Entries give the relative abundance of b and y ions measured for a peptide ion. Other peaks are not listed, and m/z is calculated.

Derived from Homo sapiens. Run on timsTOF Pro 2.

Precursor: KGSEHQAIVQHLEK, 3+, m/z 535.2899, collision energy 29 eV
270.1323 49 b5^2
334.1616 100 b6^2
369.6801 31 b7^2
389.2395 25 y3
433.7584 32 y7^2
526.2984 11 y4
533.3062 50 y9^2
539.2573 13 b5
601.8356 48 y10^2
738.3837 37 y13^2
753.4254 9 y6
866.5094 10 y7
937.5466 32 y8

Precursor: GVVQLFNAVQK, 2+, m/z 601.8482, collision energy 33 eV
256.1656 62 b3
275.1714 54 y2
374.2398 32 y3
384.2242 8 b4
445.2769 86 y4
497.3082 8 b5
559.3198 64 y5
706.3882 100 y6
758.4196 18 b7
819.4723 80 y7
829.4567 35 b8
947.5309 50 y8
1046.5994 31 y9

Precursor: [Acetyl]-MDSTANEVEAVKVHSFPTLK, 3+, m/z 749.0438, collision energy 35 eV
361.2445 14 y3
458.2973 41 y4
613.8664 64 y11^2
678.3877 32 y12^2
692.3978 76 y6
727.9219 67 y13^2
792.4432 100 y14^2
829.4567 74 y7
849.4647 30 y15^2
884.9832 60 y16^2
894.4171 20 b16^2
928.5251 45 y8
935.5071 70 y17^2
979.0231 61 y18^2
1036.5366 66 y19^2
1056.6200 12 y9
1155.6885 44 y10
1226.7256 26 y11
1355.7682 16 y12
1454.8365 15 y13
1583.8792 77 y14

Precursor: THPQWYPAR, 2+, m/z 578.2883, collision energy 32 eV
239.1139 10 b2
343.2088 21 y3
464.2252 24 b4
506.2722 21 y4
692.3515 32 y5
820.4100 28 y6
917.4628 100 y7

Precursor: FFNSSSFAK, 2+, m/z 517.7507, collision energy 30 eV
295.1441 27 b2
365.2183 88 y3
409.1870 22 b3
452.2504 57 y4
496.2191 22 b4
539.2824 42 y5
626.3144 24 y6
670.2831 21 b6
740.3574 100 y7
887.4258 10 y8

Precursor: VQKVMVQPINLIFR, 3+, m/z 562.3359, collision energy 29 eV
228.1343 100 b2
435.2714 33 y3
436.7713 56 y7^2
455.2976 17 b4
548.3555 17 y4
569.3260 57 b10^2
586.3381 49 b5
662.3984 91 y5
685.4066 15 b6
775.4825 60 y6
813.4651 37 b7
872.5353 76 y7
1000.5938 28 y8
1329.7711 15 y11

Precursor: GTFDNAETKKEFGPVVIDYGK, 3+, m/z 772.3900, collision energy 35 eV
367.1976 100 y3
421.1718 37 b4
445.7527 69 y8^2
474.2635 30 y9^2
482.2245 37 y4
547.7977 58 y10^2
595.3086 31 y5
606.2518 31 b6
611.2910 77 b11^2
684.8251 37 b12^2
694.3770 80 y6
713.3359 59 b13^2
761.8622 32 b14^2
790.9377 72 y14^2
793.4454 14 y7
836.3421 30 b8
855.4590 35 y15^2
860.9307 31 b16^2
890.4982 34 y8
890.9776 30 y16^2
917.4727 15 b17^2
947.5197 48 y9
947.9991 17 y17^2
974.9862 82 b18^2
1005.5126 38 y18^2
1079.0468 28 y19^2
1085.0286 14 b20^2
1094.5881 15 y10
1223.6306 37 y11
1368.6431 31 b12

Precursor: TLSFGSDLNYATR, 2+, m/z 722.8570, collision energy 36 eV
215.1390 28 b2
276.1666 13 y2
302.1711 52 b3
510.2671 98 y4
593.2930 36 b6
624.3100 100 y5
737.3940 84 y6
852.4210 14 y7
939.4531 70 y8
996.4745 54 y9
1143.5430 75 y10
1230.5750 77 y11